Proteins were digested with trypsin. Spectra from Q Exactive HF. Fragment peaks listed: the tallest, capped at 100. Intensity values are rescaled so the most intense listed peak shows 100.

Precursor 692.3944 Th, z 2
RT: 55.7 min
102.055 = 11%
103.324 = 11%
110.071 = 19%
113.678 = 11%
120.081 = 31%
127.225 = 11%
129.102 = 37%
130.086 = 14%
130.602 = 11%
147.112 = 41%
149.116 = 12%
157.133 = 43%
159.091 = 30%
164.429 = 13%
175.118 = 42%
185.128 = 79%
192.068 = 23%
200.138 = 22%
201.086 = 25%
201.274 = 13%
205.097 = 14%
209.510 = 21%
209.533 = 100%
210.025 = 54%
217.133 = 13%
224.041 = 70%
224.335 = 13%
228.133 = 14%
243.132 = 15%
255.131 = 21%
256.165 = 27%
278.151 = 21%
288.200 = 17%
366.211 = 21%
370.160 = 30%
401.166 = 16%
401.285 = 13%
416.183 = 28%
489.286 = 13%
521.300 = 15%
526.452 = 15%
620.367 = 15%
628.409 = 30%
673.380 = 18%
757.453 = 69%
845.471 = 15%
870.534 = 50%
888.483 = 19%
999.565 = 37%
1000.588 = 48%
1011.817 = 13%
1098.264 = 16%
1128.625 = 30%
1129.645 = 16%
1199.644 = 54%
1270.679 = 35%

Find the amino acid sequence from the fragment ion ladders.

Precursor m/z = 692.3944, charge = 2+, neutral mass = 1382.774 Da.

Start at 19.018 (water plus a proton) and follow the y series from the C-terminus:
y1 175.118: +156.100 = R
y2 288.200: +113.082 = L/I
y3 401.285: +113.085 = L/I
y5 628.409: +227.124 = possibly A + R, or L/I + N, or Q + V
y6 757.453: +129.044 = E
y7 870.534: +113.081 = L/I
y8 999.565: +129.031 = E
y9 1128.625: +129.060 = E
y10 1199.644: +71.019 = A
y11 1270.679: +71.035 = A
Between the last y ion and the whole peptide (MH+): 113.10 = L/I

b series from the N-terminal end, starting value H+ (1.007):
b2 185.128: +184.121 = possibly A + L/I
b3 256.165: +71.037 = A

Combined: LAAEELE<227.124>LLR. These steps give only the mass of each gap. L = Leu or Ile.

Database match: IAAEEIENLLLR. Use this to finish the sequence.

- NL: calculated 227.127, observed 227.124
The peptide's calculated mass is 1382.777 Da.

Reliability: very high, 99%
Peak labels: imm E = 102.055, a2+ = 157.133, y1+ = 175.118, b2+ = 185.128, b3+ = 256.165, y2+ = 288.200, int. AAEE = 401.166, y3+ = 401.285, y5+ = 628.409, y6+ = 757.453, y7+ = 870.534, y8+ = 999.565, y9+ = 1128.625, y10+ = 1199.644, y11+ = 1270.679